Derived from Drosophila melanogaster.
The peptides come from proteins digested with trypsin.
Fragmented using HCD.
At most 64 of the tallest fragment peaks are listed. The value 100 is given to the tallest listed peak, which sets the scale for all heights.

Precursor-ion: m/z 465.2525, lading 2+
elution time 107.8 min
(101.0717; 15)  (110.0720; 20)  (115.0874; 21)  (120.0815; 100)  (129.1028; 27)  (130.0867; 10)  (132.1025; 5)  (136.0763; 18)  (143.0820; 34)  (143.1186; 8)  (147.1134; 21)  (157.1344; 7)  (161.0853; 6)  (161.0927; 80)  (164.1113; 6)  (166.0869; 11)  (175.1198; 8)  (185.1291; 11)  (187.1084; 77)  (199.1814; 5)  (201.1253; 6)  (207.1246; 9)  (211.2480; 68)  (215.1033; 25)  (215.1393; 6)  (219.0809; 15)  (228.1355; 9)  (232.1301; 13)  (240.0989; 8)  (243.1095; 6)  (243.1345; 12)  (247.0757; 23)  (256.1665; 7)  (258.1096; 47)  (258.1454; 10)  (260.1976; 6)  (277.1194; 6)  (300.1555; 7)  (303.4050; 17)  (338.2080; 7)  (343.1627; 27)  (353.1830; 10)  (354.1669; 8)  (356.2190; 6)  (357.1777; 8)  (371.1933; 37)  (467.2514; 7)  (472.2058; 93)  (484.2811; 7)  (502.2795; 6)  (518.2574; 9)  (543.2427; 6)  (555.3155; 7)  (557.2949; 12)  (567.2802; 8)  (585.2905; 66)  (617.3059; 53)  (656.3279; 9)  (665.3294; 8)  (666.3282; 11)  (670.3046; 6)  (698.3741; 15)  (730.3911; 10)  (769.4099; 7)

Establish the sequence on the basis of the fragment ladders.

The 2+ precursor ion, m/z 465.2525, has neutral mass 928.490 Da.

Reading from the N-terminal end, the b series starts at a proton (1.007):
b2 215.1033: +214.0960 = a gap that fits D + V (order open)
b3 343.1627: +128.0594 = Q
b4 472.2058: +129.0431 = E
b5 585.2905: +113.0847 = L/I
b6 698.3741: +113.0836 = L/I
b7 769.4099: +71.0358 = A
Gap from the last b ion to MH+ - H2O: 142.08 = a gap consistent with A + A

Combined: <214.0960>QELLA<142.08>. These steps give only the mass of each gap. L is written for L/I.

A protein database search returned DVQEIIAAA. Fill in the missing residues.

DV accounts for the 214.0960 gap (calc. 214.095).
AA accounts for the 142.08 gap (calc. 142.074).
Calculated mass 928.487 Da; observed 928.490 Da.

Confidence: 99%
Fragment assignments: {"y2+": 161.0927, "y3+": 232.1301, "b2+": 215.1033, "b3+": 343.1627, "b4+": 472.2058, "b5+": 585.2905, "b6+": 698.3741, "b7+": 769.4099, "y2-H2O+": 143.0820, "b5-H2O+": 567.2802, "a2+": 187.1084, "a5+": 557.2949, "internal-IAA": 256.1665, "internal-EII-H2O": 338.2080, "internal-QEI-H2O": 353.1830, "internal-EII": 356.2190, "internal-VQE": 357.1777, "internal-QEI": 371.1933, "internal-QEII": 484.2811, "imm Q": 101.0717}